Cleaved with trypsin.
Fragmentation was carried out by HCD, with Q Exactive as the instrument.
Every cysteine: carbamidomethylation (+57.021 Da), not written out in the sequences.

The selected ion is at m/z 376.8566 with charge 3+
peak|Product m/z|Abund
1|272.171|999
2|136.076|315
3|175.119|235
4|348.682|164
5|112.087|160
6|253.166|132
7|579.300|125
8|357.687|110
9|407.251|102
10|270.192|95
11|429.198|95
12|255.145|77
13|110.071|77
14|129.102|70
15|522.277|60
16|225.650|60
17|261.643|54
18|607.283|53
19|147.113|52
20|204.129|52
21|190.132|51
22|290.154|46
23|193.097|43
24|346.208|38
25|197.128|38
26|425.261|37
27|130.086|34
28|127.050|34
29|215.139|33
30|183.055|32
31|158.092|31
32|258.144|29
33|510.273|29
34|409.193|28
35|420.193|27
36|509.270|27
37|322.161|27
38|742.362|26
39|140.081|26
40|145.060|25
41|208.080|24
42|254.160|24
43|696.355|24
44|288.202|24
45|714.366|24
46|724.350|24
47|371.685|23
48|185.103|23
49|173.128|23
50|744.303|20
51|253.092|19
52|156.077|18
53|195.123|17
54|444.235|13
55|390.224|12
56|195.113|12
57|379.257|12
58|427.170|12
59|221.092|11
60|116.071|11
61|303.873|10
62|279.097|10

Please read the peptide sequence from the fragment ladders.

Taking the precursor at m/z 376.8566 with its charge of 3+, we get a neutral mass of 1127.548 Da.

y series, read from the C-terminus, starting from water plus a proton (19.018):
y1 175.119: +156.101 = R
y2 272.171: +97.052 = P
y? 607.283: +335.112 = an unresolved gap
Whole peptide (MH+) minus the last y ion: 521.27 = an unresolved gap

b series from the N-terminal end, starting value H+ (1.007):
b2 270.192: +269.185 = a gap consistent with L/I + R
b3 407.251: +137.059 = H
b4 522.277: +115.026 = tentatively D
b5 579.300: +57.023 = G
b6 742.362: +163.062 = Y
Step from the final b ion to the whole peptide (MH+ - H2O): 368.18 = an unresolved gap

b 742.362 plus y 272.171 differs from the neutral mass plus two protons by 115.03 = D

Together the steps give [gap 269.185]H[gap 115.026]GYDPR, with each open stretch written as its mass.

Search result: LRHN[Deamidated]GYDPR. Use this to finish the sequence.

269.185 = LR (calculated 269.185)
115.026 = N[Deamidated] (calculated 115.027)
Its calculated mass is 1127.547 Da, and the precursor gives 1127.548.

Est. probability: 0.99
Annotation: 110.071 imm H, 112.087 imm R-NH3, 136.076 imm Y, 158.092 y1-NH3+, 175.119 y1+, 193.097 internal GY-CO, 195.123 b3-H2O++, 204.129 b3++, 221.092 internal GY, 253.092 internal HN[Deamidated], 253.166 b2-NH3+, 254.160 y2-H2O+, 255.145 y2-NH3+, 261.643 b4++, 270.192 b2+, 272.171 y2+, 279.097 internal YD, 290.154 b5++, 371.685 b6++, 379.257 a3+, 390.224 b3-NH3+, 407.251 b3+, 409.193 internal RHN[Deamidated], 420.193 b7-H2O++, 429.198 b7++, 522.277 b4+, 579.300 b5+, 607.283 y5+, 714.366 a6+, 724.350 b6-H2O+, 742.362 b6+